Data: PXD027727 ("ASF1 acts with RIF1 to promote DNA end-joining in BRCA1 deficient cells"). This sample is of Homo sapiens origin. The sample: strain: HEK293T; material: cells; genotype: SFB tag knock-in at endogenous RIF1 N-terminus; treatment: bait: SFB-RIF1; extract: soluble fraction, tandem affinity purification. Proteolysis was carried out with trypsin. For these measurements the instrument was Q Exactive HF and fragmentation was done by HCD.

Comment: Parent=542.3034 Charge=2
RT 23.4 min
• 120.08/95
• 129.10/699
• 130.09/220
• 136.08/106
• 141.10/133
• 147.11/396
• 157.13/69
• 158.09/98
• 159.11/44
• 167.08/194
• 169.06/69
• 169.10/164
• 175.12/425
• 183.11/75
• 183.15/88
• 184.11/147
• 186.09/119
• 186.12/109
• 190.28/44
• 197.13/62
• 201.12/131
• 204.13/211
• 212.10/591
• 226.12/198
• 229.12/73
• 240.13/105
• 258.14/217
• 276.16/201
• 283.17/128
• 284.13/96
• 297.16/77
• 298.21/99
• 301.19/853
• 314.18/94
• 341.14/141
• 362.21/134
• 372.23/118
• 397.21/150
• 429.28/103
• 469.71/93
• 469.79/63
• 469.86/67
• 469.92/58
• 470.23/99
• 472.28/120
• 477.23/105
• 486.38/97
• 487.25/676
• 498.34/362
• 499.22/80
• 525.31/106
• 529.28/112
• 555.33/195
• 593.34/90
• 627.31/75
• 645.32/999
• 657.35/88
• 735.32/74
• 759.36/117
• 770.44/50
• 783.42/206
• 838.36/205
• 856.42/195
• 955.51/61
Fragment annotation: 129.10 [y1-H2O]; 130.09 [y1-NH3]; 147.11 [y1]; 169.10 [b2-NH3]; 186.12 [b2]; 204.13 [y2]; 226.12 [GAP internal]; 283.17 [y3-H2O]; 297.16 [b3-NH3]; 301.19 [y3]; 314.18 [b3]; 529.28 [y5]; 555.33 [b6]; 783.42 [b8]; 955.51 [y10]
Proposed peptides:
1) KGQIGAPMPGK, probability 99%
Formula: C47H82N14O13S | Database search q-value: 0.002 | Organism: Homo sapiens | Neutral mass: 1082.592 Da | Cleavage: one end was not made by the enzyme | Order taken from the database: I4-A6, P7-M8